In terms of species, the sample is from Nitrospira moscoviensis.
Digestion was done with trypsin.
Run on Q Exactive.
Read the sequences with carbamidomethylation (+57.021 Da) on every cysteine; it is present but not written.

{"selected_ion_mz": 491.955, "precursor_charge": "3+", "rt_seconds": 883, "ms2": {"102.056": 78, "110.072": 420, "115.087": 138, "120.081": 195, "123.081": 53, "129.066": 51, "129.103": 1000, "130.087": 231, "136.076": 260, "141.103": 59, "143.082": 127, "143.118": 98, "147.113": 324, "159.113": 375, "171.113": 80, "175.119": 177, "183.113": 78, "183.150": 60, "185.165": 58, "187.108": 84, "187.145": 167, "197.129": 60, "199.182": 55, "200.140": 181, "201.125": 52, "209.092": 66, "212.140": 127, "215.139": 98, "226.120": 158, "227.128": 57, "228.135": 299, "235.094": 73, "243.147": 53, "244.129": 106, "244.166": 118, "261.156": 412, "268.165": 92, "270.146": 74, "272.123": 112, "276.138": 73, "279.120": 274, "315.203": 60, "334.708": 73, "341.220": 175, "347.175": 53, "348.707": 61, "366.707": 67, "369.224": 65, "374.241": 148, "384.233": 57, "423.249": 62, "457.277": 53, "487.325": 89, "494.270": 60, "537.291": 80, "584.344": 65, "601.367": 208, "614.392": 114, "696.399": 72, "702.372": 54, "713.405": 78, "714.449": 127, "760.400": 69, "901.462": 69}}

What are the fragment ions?
m/z 102.056: imm(E)
m/z 129.103: y1-18
m/z 130.087: y1-17
m/z 147.113: y1
m/z 212.140: b2-64
m/z 243.147: y2-18
m/z 244.129: y2-17
m/z 244.166: y4^2+
m/z 261.156: y2
m/z 276.138: b2
m/z 341.220: internal INL
m/z 347.175: b3
m/z 374.241: y3
m/z 457.277: internal KAKE
m/z 487.325: y4
m/z 494.270: b9^2+
m/z 584.344: y5-17
m/z 601.367: y5
m/z 696.399: b7-64
m/z 714.449: y6
m/z 760.400: b7

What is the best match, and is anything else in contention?
  M[Oxidation]KAKEGVINLLNK | 99%

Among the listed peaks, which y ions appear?
y1, y2, y3, y4, y5 and y6.

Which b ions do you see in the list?
b2, b3, b7 and b9.

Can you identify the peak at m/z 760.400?
m/z 760.400 is identified as b7, representing the first 7 residues (MKAKEGV), charge 1+.

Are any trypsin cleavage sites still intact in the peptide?
2 (after K2 and K4).